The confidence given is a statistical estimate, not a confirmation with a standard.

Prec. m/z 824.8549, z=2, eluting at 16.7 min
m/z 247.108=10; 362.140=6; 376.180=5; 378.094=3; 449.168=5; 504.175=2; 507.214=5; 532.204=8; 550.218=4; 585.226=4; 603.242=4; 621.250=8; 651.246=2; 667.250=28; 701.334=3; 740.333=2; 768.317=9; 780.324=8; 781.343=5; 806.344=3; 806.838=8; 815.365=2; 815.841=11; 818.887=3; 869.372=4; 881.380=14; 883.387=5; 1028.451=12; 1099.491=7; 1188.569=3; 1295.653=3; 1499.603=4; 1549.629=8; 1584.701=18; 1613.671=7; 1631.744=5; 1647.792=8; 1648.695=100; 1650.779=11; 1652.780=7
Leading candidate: VM[Oxidation]DSTAFTLC[Carbamidomethyl]MDNK (0.99)
Modifications: oxidation on M2 and carbamidomethylation on C10
Molecular formula: C67H109N17O25S3
Mass error: +0.6 ppm
Cleavages seen: 11 of 13
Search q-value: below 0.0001
Protein: Uridylate kinase (pyrH, B2UKM0)
Residues: 200-213
Measured neutral mass: 1647.695 Da
Fragment annotation:
m/z 1648.70: precursor+
m/z 667.25: y5+
m/z 881.38: y7+
m/z 1028.45: y8+
m/z 815.84: precursor-H2O++
m/z 247.11: b2+
m/z 768.32: b7+
m/z 621.25: b6+
m/z 1549.63: y13+
m/z 532.20: b5-H2O+
m/z 780.32: y6+
m/z 1099.49: y9+
m/z 362.14: b3+
m/z 507.21: y4+
m/z 449.17: b4+
m/z 376.18: y3+
m/z 550.22: b5+
m/z 603.24: b6-H2O+
m/z 869.37: b8+

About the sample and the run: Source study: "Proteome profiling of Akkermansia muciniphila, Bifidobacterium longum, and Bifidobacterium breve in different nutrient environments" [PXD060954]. Source species: Akkermansia muciniphila ATCC BAA-835. Recorded for this sample: strain: ATCC BAA-835; treatment: monoculture; medium: BHI base medium; material: cell pellet; time: 24 h. The peptides come from proteins digested with trypsin. The instrument used was timsTOF Pro.